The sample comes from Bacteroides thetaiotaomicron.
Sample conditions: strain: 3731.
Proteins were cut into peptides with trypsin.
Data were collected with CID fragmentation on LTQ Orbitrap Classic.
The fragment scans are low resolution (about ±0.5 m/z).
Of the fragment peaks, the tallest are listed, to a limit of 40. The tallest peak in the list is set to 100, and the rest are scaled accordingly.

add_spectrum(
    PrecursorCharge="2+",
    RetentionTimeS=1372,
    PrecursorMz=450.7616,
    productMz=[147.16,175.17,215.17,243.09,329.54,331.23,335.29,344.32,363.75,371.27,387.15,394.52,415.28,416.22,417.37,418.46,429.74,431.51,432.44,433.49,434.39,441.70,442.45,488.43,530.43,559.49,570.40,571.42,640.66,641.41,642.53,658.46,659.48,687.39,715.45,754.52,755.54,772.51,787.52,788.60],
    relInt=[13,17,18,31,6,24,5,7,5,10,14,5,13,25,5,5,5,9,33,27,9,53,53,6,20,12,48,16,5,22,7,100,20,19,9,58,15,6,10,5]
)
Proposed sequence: IEQVNGIK (prob. 99%)
Modifications: none
Chemical formula: C39H69N11O13
Error: +1.1 ppm
Cleavages seen: 5 of 7
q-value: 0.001
Order not fixed by the main ion series: V4-G6
Fragment annotation:
y1+ 147.16
a2+ 215.17
b2+ 243.09
b3+ 371.27
y7++ 394.52
prec-H2O++ 441.70
y5+ 530.43
b6+ 641.41
b6+ 13C 642.53
y6+ 658.46
y6+ 13C 659.48
b7+ 754.52
b7+ 13C 755.54
y7+ 787.52
y7+ 13C 788.60